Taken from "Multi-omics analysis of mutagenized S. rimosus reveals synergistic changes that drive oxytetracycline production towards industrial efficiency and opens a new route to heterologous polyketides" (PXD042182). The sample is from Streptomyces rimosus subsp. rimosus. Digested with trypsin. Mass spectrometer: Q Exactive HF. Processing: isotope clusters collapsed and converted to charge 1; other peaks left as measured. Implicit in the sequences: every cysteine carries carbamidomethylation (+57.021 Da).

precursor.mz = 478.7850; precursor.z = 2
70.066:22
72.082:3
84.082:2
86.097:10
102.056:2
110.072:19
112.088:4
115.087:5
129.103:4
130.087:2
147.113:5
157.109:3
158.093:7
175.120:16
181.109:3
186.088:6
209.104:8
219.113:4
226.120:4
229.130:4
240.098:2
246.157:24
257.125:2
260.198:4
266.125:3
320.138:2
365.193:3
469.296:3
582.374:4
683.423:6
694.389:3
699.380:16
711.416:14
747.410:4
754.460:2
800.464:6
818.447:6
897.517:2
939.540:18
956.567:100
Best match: RGAAIIEAR (prob. 99%)
Calculated mass: 955.5563 Da; Precursor error: -0.9 ppm; Intensity explained: 57%; Bond coverage: 4 of 8; Taxon: Streptomyces rimosus; Neutral mass: 955.555 Da; Order not shown by the fragments: G2-I6
Ion assignments: 175.120 -> y1 | 246.157 -> y2 | 800.464 -> y8 | 582.374 -> b6 | 711.416 -> b7 | 157.109 -> y1-H2O | 158.093 -> y1-NH3 | 229.130 -> y2-NH3 | 694.389 -> b7-NH3 | 683.423 -> a7 | 956.567 -> prec | 86.097 -> L/I immonium | 102.056 -> E immonium | 112.088 -> R-NH3 immonium